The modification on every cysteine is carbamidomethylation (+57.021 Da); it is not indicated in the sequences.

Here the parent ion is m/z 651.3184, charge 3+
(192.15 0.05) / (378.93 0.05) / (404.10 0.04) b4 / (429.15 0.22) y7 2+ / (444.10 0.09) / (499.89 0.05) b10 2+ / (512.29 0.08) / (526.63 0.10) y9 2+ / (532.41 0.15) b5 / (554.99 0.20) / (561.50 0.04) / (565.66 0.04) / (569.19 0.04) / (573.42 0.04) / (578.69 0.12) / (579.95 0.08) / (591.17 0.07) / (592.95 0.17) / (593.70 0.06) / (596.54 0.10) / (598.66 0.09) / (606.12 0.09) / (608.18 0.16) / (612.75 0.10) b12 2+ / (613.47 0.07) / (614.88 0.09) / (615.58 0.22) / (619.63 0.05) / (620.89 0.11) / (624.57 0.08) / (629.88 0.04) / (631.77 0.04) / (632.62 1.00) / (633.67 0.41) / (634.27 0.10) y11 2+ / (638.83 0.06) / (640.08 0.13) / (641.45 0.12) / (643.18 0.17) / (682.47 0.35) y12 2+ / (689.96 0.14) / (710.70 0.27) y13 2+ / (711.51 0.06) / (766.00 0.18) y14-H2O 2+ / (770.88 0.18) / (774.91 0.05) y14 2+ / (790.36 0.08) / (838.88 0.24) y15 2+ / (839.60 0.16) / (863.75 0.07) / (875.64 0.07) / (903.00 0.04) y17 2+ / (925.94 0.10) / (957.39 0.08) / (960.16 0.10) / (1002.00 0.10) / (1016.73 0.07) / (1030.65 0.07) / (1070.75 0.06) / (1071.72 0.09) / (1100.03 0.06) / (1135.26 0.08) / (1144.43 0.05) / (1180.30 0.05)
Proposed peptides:
  M[+15.9949]GAQQGPSQPPQTKPNNR (0.99)
PTMs: oxidation on M1
Chemical formula: C79H130N28O28S
Precursor error: +0.2 ppm
Intensity explained: 24%
Cleavages seen: 10 of 17
From protein: Uncharacterized protein (KP509_30G019800, A0A8T2R1X8)
Position in protein: 173-190
Species: Ceratopteris richardii

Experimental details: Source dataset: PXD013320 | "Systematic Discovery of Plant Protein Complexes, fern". Biological source: Ceratopteris richardii. Sample details: run type: fraction series; material: frond extract; extract: native extract, size exclusion chromatography. Proteins were proteolysed with trypsin. Spectra were acquired on Orbitrap Fusion. Fragment masses are of low resolution, good to about 0.5 m/z.